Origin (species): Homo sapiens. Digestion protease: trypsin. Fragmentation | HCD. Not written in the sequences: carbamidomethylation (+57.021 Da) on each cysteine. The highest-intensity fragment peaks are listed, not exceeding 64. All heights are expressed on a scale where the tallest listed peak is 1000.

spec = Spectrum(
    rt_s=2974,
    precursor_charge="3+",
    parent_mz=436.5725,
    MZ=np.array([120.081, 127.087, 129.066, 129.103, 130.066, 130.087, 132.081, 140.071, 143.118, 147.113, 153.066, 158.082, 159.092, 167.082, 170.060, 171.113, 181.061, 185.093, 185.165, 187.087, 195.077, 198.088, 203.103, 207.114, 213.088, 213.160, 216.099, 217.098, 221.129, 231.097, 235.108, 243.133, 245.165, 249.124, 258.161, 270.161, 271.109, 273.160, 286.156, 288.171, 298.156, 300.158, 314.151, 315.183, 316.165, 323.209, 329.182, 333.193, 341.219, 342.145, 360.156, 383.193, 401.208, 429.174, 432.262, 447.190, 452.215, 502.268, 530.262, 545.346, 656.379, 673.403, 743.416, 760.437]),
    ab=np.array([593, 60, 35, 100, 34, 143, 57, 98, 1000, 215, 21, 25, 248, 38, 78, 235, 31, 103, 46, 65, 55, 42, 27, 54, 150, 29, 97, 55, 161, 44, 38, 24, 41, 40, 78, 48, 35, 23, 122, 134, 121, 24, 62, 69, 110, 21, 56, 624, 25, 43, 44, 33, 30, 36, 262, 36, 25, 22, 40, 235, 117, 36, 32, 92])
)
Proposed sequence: GLETFSQLVWK
Match confidence: almost certain
Alternatives: none close
Modifications: none
Explained intensity: 79%
Bond coverage: 9 of 10
Protein: Beta-hexosaminidase subunit alpha (HEXA, P06865)
Protein positions: 138-148
Measured neutral mass: 1306.696 Da
Marked peaks:
imm(F)	120.081
y(1)-18	129.103
y(1)-17	130.087
a(2)	143.118
y(1)	147.113
imm(W)	159.092
b(2)	171.113
internal-LV-28	185.165
internal-SQ-18	198.088
internal-ET-28	203.103
internal-FS-28	207.114
internal-ET-18	213.088
internal-LV	213.160
internal-SQ	216.099
internal-FS-18	217.098
internal-TF-28	221.129
internal-ET	231.097
internal-FS	235.108
internal-LE	243.133
internal-TF	249.124
internal-VW-28	258.161
internal-VW	286.156
b(3)	300.158
y(2)-18	315.183
y(2)-17	316.165
internal-SQL	329.182
y(2)	333.193
internal-QLV	341.219
b(4)-18	383.193
b(4)	401.208
y(3)	432.262
b(5)-18	530.262
y(4)	545.346
y(5)-17	656.379
y(5)	673.403
y(6)-17	743.416
y(6)	760.437